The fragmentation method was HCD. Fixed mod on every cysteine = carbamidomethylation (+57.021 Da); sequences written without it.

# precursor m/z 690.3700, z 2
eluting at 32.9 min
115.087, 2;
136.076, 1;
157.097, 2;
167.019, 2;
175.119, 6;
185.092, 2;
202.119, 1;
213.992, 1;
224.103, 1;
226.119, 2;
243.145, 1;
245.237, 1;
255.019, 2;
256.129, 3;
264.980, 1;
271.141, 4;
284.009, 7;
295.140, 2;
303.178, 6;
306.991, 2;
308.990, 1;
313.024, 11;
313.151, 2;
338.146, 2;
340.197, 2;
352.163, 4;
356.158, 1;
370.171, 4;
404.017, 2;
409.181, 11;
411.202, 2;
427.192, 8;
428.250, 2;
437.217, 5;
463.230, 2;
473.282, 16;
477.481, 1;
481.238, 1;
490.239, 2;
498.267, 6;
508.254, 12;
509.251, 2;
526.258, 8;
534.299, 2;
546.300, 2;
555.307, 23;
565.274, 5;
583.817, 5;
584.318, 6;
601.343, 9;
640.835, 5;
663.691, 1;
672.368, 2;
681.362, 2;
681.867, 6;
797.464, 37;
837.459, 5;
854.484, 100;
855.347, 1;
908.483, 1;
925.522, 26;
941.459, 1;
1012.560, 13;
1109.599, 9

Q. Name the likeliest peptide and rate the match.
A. VGGGPSAGPVQGLQR, 99%

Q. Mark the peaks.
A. [(175.119, "y1"), (303.178, "y2"), (473.282, "y4"), (601.343, "y5"), (797.464, "y7"), (854.484, "y8"), (925.522, "y9"), (1012.560, "y10"), (1109.599, "y11"), (555.307, "y11++"), (583.817, "y12++"), (640.835, "y14++"), (157.097, "b2"), (271.141, "b4"), (526.258, "b7"), (584.318, "y5-NH3"), (837.459, "y8-NH3"), (908.483, "y9-NH3"), (498.267, "y10-NH3++"), (546.300, "y11-H2O++"), (437.217, "b6-H2O"), (508.254, "b7-H2O"), (565.274, "b8-H2O"), (243.145, "a4"), (681.362, "precursor-H2O++"), (681.867, "precursor-NH3++"), (185.092, "int. PS"), (226.119, "int. AGP"), (256.129, "int. PSA"), (313.151, "int. GPSA")]